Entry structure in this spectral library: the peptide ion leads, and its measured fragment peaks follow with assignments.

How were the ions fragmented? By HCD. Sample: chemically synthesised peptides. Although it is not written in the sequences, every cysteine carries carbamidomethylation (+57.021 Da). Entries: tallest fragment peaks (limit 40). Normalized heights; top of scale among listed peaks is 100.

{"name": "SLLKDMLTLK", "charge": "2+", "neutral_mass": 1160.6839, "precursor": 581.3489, "ions": [[129.102, 62, "y1-H2O"], [130.086, 20, "y1-NH3"], [147.113, 34, "y1"], [173.128, 100, "a2"], [187.144, 4, "internal LT-CO"], [197.164, 4], [201.123, 48, "b2"], [215.139, 3, "internal LT"], [242.186, 12, "y2-H2O"], [244.129, 4, "internal KD"], [247.075, 7, "internal DM"], [260.197, 17, "y2"], [314.207, 4, "b3"], [357.212, 6, "internal LKD"], [360.159, 8, "internal DML"], [361.244, 17, "y3"], [416.237, 5, "y7-NH3^2"], [424.749, 11, "y7^2"], [443.194, 10], [461.205, 10, "internal DMLT"], [474.329, 7, "y4"], [481.291, 8, "y8^2"], [488.253, 9, "internal LKDM"], [556.278, 4], [557.333, 8, "b5"], [571.288, 7], [589.301, 8], [601.337, 5], [605.369, 14, "y5"], [674.390, 3], [684.375, 9], [688.369, 9, "b6"], [702.385, 15, "y6-H2O"], [720.396, 37, "y6"], [801.456, 5, "b7"], [815.468, 4], [830.482, 3, "y7-H2O"], [848.491, 32, "y7"], [884.490, 4, "b8-H2O"], [961.575, 20, "y8"]]}
Reliability: 0.99

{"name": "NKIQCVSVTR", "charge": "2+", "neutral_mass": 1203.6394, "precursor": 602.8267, "ions": [[129.102, 44], [175.119, 9, "y1"], [184.108, 12], [197.165, 3], [198.124, 11], [208.108, 2], [209.092, 35], [225.135, 10, "b2-H2O"], [226.119, 50, "b2-NH3"], [242.150, 3, "internal IQ"], [243.145, 54, "b2"], [252.171, 9], [259.140, 3, "y2-NH3"], [270.181, 5], [276.167, 6, "y2"], [321.192, 8], [328.235, 3, "a3"], [338.219, 15, "b3-H2O"], [339.202, 12, "b3-NH3"], [354.177, 3], [356.229, 46, "b3"], [375.235, 4, "y3"], [416.211, 3, "y7-H2O^2"], [462.267, 18, "y4"], [467.262, 4, "b4-NH3"], [484.289, 4, "b4"], [537.294, 3, "y9-NH3^2"], [545.806, 25, "y9^2"], [550.798, 23], [561.336, 12, "y5"], [576.796, 3], [585.309, 5], [585.804, 8], [593.824, 2, "precursor-H2O^2"], [594.314, 34, "precursor-NH3^2"], [721.367, 36, "y6"], [831.416, 5, "y7-H2O"], [832.401, 10, "y7-NH3"], [849.425, 100, "y7"], [962.510, 76, "y8"]]}
Reliability: 0.99

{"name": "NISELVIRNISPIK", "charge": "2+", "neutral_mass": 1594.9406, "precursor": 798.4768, "ions": [[129.103, 41, "y1-H2O"], [147.113, 47, "y1"], [200.139, 51, "a2"], [228.134, 41, "b2"], [244.093, 17], [286.175, 26], [333.193, 13], [357.250, 100, "y3"], [426.202, 14, "b4-H2O"], [444.285, 46, "y4"], [557.295, 14, "b5"], [611.351, 13, "b11-H2O^2"], [620.336, 15], [630.799, 14], [631.302, 20], [656.365, 14, "b6"], [662.791, 54], [676.864, 17], [684.914, 34, "y12^2"], [740.413, 25], [757.406, 14], [762.465, 23], [766.398, 93], [770.396, 18], [776.936, 13], [780.472, 16], [788.921, 20], [789.496, 33], [789.982, 99], [827.516, 20, "y7"], [907.482, 21], [940.605, 18, "y8"], [1039.656, 20, "y9"], [1054.554, 15], [1125.605, 15], [1152.679, 51, "b10"], [1153.705, 14], [1239.702, 83, "b11"], [1368.833, 39, "y12"], [1449.852, 39, "b13"]]}
Reliability: 0.99

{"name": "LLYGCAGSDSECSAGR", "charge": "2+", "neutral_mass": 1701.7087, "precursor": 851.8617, "ions": [[133.043, 30, "imm C(cam)"], [136.076, 71, "imm Y"], [175.119, 12, "y1"], [198.087, 8], [199.180, 82, "a2"], [204.080, 8, "internal CA-CO"], [218.060, 11, "internal GC"], [221.092, 10, "internal YG"], [227.175, 47, "b2"], [232.075, 7, "internal CA"], [232.140, 12, "y2"], [238.118, 12], [249.159, 10, "internal LY-CO"], [277.154, 7, "internal LY"], [289.096, 11, "internal GCA"], [290.114, 18], [303.177, 11, "y3"], [334.176, 5, "internal LYG"], [353.128, 6], [361.149, 8], [381.122, 24, "internal YGC"], [390.208, 14, "y4"], [403.200, 4], [449.187, 5], [533.221, 7], [550.240, 30, "y5"], [679.279, 12, "y6"], [766.315, 74, "y7"], [864.319, 4, "y8-NH3"], [881.340, 23, "y8"], [968.374, 27, "y9"], [1007.386, 9, "y10-H2O"], [1025.395, 100, "y10"], [1078.410, 7], [1096.432, 65, "y11"], [1256.464, 23, "y12"], [1295.476, 5, "y13-H2O"], [1296.469, 5, "y13-NH3"], [1313.486, 61, "y13"], [1476.551, 26, "y14"]]}
Reliability: 0.99

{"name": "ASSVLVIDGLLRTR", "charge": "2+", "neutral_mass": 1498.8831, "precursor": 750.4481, "ions": [[129.102, 13], [175.119, 12, "y1"], [185.165, 6, "internal VL-CO"], [210.087, 9], [213.159, 8, "internal VL"], [228.098, 32, "b3-H2O"], [246.108, 10, "b3"], [256.128, 5], [276.166, 7, "y2"], [299.171, 11], [300.191, 5, "internal SVL"], [317.182, 10, "a4"], [327.166, 30, "b4-H2O"], [345.176, 15, "b4"], [358.232, 100], [387.223, 5, "internal SSVL"], [430.266, 9, "a5"], [440.246, 11, "b5-H2O"], [458.257, 12, "b5"], [521.824, 5, "y9^2"], [528.325, 5, "y4-NH3"], [539.318, 5, "b6-H2O"], [559.356, 11], [578.365, 7, "y10^2"], [671.419, 7, "y12^2"], [673.437, 6], [698.431, 23, "y6-NH3"], [715.455, 44, "y6"], [741.447, 9, "precursor-H2O^2"], [787.467, 5], [813.459, 15, "y7-NH3"], [830.484, 8, "y7"], [925.557, 8, "y8-H2O"], [926.542, 22, "y8-NH3"], [943.566, 10, "y8"], [982.603, 5], [1024.626, 5, "y9-H2O"], [1025.611, 19, "y9-NH3"], [1042.636, 8, "y9"], [1138.699, 11, "y10-NH3"]]}
Reliability: 0.99